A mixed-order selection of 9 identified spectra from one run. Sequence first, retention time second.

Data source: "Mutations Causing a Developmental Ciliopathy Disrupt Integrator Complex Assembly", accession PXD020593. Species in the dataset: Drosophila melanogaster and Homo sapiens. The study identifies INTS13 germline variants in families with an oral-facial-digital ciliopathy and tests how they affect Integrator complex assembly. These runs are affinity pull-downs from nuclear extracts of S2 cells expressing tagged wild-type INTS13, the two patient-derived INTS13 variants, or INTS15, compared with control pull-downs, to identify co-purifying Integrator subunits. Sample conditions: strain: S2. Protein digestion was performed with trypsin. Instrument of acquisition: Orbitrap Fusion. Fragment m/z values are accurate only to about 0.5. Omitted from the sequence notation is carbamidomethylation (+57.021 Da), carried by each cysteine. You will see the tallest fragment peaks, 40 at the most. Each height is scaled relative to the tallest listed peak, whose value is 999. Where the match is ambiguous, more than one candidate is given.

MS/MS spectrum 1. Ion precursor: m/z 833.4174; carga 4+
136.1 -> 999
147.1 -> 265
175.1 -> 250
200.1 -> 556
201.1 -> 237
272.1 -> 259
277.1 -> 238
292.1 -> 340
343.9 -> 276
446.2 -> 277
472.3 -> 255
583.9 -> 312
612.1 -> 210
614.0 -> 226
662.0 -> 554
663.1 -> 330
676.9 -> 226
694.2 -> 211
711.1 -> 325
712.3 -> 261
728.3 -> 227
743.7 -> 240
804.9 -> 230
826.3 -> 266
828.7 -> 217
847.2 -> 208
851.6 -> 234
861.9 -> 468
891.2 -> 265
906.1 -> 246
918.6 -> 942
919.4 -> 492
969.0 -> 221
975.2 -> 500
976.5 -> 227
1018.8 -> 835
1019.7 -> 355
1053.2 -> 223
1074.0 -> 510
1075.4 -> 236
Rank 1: NLDEAANYLYQSLLDDAVVGIFNETHHLR (99%)
Matched peaks: Imm-Y 136.1 | y1 175.1 | a2 200.1 | b5(2+) 272.1 | b8(2+) 446.2 | b4 472.3 | y9(2+) 583.9 | y10(2+) 612.1 | b6 614.0 | y11(2+) 662.0 | b7-NH3 or y12(2+) 711.1 | b7 728.3 | y15(2+) 861.9 | b8 891.2 | y7 906.1 | y16(2+) 918.6 | y17(2+) 975.2 | y18(2+) 1018.8 | y8 1053.2
Recorded at 40.2 min

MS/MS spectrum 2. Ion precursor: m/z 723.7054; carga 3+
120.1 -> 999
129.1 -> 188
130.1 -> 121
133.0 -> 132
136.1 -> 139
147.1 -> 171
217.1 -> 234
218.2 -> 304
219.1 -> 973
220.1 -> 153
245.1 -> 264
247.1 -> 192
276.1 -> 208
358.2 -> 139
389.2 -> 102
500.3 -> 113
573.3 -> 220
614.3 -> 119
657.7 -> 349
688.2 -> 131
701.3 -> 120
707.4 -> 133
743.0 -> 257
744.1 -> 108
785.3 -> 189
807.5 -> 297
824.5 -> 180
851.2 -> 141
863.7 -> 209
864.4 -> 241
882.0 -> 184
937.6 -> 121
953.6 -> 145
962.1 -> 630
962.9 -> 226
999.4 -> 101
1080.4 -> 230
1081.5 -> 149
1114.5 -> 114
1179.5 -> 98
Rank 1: FVCDLQNLVGHTPEELVAK (99%)
Matched peaks: Imm-F 120.1 | y1-H2O 129.1 | y1 147.1 | y2 218.2 | a2 219.1 | b2 247.1 | b3-H2O 389.2 | y6 688.2 | y7 785.3 | y15(2+) 824.5 | y16(2+) 882.0 | y17(2+) 962.1 | y10 1080.4 | y10 13C 1081.5 | y11 1179.5
Recorded at 28.1 min

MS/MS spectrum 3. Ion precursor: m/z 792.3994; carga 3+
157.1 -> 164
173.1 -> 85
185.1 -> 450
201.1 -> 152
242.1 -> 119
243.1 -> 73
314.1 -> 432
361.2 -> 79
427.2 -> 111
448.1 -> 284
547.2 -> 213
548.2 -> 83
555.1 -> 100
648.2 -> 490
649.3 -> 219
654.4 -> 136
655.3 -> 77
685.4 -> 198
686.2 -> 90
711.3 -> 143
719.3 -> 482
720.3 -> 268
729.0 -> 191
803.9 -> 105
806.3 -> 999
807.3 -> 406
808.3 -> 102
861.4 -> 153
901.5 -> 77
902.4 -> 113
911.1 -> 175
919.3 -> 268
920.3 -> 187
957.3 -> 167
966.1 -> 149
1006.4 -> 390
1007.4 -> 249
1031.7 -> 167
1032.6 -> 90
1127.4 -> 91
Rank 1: LAELQVDKNDNESLSATVSWR (99%)
Matched peaks: a2 or y1-H2O 157.1 | b2 185.1 | b3 314.1 | y2 361.2 | b4 427.2 | y3 448.1 | y4 547.2 | y4 13C 548.2 | b5 555.1 | y5 648.2 | y5 13C 649.3 | b6 654.4 | b6 13C 655.3 | b12(2+) 685.4 | y6 719.3 | y6 13C 720.3 | b13(2+) 729.0 | y14(2+) 803.9 | y7 806.3 | y7 13C 807.3 | y15(2+) 861.4 | y8-H2O 901.5 | y16(2+) 911.1 | y8 919.3 | y8 13C 920.3 | y17-H2O(2+) 966.1 | y9 1006.4 | y9 13C 1007.4 | y18(2+) 1031.7
Recorded at 47.1 min

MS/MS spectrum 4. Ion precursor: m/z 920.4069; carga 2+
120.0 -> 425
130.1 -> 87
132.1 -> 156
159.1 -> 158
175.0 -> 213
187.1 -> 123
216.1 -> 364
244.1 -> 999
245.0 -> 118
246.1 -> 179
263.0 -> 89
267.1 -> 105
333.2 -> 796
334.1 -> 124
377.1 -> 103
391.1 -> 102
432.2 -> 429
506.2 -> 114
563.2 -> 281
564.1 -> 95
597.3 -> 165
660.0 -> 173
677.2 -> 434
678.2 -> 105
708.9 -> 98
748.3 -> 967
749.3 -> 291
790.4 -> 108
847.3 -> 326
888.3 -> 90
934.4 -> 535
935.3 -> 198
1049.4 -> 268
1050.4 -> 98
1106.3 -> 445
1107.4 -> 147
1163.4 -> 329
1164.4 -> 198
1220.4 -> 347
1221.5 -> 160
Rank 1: GWFDNGGGDSVANMVSAR (99%)
Matched peaks: Imm-F 120.0 | Imm-W 159.1 | y1 175.0 | a2 216.1 | b2 244.1 | y2 246.1 | y3 333.2 | b3 391.1 | y4 432.2 | b4 506.2 | y5 563.2 | y5 13C 564.1 | y6 or b6 677.2 | y7 748.3 | y7 13C 749.3 | y8 847.3 | b9-H2O 888.3 | y9 934.4 | y9 13C 935.3 | y10 1049.4 | y10 13C 1050.4 | y11 1106.3 | y11 13C 1107.4 | y12 1163.4 | y12 13C 1164.4 | y13 1220.4 | y13 13C 1221.5
Recorded at 28.2 min

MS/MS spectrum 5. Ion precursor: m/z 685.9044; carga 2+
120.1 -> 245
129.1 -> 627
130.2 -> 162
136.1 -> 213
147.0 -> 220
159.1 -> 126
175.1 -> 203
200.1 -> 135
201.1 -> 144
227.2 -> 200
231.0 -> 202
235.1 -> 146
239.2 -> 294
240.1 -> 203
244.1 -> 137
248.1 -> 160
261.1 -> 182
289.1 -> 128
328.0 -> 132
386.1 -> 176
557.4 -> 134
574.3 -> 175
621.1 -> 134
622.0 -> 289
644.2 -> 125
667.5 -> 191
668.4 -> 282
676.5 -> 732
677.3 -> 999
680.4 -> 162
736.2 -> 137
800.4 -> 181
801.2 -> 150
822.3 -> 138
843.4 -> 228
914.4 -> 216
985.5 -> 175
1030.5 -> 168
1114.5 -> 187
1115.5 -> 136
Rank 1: QKEAAGVISLLNK (99%)
Matched peaks: y1-H2O or b2(2+) 129.1 | y1 147.0 | b2-H2O 239.2 | y2-NH3 244.1 | y2 261.1 | b3 386.1 | y5 574.3 | y12(2+) 622.0 | precursor-H2O(2+) 677.3 | y8 843.4 | y9 914.4 | y10 985.5 | y11 1114.5 | y11 13C 1115.5
Recorded at 19.2 min

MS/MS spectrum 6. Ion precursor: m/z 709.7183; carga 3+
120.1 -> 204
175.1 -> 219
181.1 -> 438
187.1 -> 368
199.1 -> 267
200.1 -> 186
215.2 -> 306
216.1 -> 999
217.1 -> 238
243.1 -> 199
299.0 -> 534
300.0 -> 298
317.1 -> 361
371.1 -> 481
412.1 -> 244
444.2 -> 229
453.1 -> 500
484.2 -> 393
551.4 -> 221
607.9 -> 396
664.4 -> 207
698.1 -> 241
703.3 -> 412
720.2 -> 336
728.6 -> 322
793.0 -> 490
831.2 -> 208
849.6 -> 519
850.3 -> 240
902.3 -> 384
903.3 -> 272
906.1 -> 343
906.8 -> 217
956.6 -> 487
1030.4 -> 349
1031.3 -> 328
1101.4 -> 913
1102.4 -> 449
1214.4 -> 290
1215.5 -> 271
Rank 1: SQTILEQIIAQAQHIFMR (99%)
Matched peaks: Imm-F 120.1 | y1 175.1 | b2 216.1 | b3-H2O 299.0 | b3 317.1 | b4-H2O 412.1 | y3 453.1 | y9(2+) 551.4 | y10(2+) 607.9 | y11(2+) 664.4 | y5 703.3 | y12(2+) 728.6 | y13(2+) 793.0 | y6 831.2 | y14(2+) 849.6 | y7 902.3 | y7 13C 903.3 | y15(2+) 906.1 | y16(2+) 956.6 | y8 1030.4 | y9 1101.4 | y9 13C 1102.4 | y10 1214.4 | y10 13C 1215.5
Recorded at 41.0 min

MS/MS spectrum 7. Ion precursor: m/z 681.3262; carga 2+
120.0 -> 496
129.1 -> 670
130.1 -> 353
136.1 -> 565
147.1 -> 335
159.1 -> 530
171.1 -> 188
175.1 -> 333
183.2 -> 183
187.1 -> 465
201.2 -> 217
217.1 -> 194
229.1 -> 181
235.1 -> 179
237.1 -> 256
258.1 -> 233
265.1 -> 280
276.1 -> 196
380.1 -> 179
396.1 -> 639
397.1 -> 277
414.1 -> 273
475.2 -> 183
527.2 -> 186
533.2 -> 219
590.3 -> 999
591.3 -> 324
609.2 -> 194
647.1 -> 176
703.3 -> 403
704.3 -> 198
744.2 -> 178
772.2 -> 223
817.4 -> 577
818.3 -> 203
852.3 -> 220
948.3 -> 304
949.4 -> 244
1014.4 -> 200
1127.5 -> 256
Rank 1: [-17.0265]-QGSGTMNLGGSLTR (99%)
Matched peaks: y1 175.1 | y2-H2O 258.1 | y2 276.1 | b5-H2O 396.1 | b5 414.1 | y9(2+) 475.2 | b6-H2O 527.2 | y5 533.2 | y6 590.3 | y6 13C 591.3 | y7 703.3 | y7 13C 704.3 | b8 772.2 | y8 817.4 | y8 13C 818.3 | y9 948.3
Recorded at 23.7 min

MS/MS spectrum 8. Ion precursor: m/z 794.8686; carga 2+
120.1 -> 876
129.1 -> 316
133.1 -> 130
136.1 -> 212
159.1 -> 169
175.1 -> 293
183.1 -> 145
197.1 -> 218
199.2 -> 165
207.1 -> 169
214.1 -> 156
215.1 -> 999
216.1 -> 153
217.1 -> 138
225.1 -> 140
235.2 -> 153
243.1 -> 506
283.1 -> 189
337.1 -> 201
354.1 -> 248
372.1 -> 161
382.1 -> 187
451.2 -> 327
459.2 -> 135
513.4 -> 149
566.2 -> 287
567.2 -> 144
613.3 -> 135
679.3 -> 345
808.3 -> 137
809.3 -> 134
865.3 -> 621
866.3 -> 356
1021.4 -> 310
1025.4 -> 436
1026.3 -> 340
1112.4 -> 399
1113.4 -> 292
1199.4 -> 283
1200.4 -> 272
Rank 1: EIFSSCGEIDYIR (99%)
Matched peaks: Imm-F 120.1 | Imm-Y 136.1 | y1 175.1 | a2 215.1 | b2-H2O 225.1 | b2 243.1 | b3-H2O 372.1 | y3 451.2 | b4-H2O 459.2 | y8(2+) 513.4 | y4 566.2 | y4 13C 567.2 | y5 679.3 | y6 808.3 | y7 865.3 | y7 13C 866.3 | y8 1025.4 | y8 13C 1026.3 | y9 1112.4 | y9 13C 1113.4 | y10 1199.4
Recorded at 25.2 min

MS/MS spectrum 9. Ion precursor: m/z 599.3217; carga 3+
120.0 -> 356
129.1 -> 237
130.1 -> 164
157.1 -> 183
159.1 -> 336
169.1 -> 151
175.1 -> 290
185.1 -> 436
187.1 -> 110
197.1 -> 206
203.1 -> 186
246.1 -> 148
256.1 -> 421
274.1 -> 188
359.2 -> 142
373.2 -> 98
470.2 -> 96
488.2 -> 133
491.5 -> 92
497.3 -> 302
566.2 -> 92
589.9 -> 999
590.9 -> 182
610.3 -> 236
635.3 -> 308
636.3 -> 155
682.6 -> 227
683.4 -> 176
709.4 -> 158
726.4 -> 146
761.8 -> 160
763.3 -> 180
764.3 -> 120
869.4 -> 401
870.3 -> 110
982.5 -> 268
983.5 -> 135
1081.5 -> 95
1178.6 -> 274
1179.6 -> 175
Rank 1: DSAASWPVICVLPRPK (99%)
Matched peaks: y1-H2O 129.1 | Imm-W 159.1 | a2 175.1 | b2-H2O 185.1 | b2 203.1 | a3 246.1 | b3-H2O 256.1 | b3 274.1 | y8(2+) 491.5 | y4 497.3 | y10(2+) 589.9 | y5 610.3 | y6 709.4 | y12(2+) 726.4 | y13(2+) 761.8 | y7 869.4 | y7 13C 870.3 | y8 982.5 | y8 13C 983.5 | y9 1081.5 | y10 1178.6 | y10 13C 1179.6
Recorded at 28.3 min